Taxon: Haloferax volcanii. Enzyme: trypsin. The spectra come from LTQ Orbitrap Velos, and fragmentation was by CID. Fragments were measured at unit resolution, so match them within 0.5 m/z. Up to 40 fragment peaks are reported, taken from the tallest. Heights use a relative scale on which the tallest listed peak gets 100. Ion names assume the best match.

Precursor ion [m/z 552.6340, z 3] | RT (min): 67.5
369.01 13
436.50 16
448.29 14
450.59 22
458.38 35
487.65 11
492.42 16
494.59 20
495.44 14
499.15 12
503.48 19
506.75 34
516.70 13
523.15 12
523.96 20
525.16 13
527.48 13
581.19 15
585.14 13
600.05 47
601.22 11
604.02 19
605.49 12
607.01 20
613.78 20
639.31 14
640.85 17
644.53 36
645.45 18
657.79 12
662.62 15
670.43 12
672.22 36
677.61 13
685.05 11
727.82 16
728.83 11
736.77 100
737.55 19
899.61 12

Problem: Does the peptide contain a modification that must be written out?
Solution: No reportable modification.

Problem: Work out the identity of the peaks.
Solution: {"b6++": 369.01, "b7++": 450.59, "y4": 458.38, "b8++": 506.75, "b10++": 600.05, "y6": 644.53, "y6 isotope": 645.45, "y11++": 672.22, "b12++": 685.05, "y12++": 736.77, "b7": 899.61}

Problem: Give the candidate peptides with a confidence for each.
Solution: AIEHREYLADIGLR
Reliability: very strong, 99%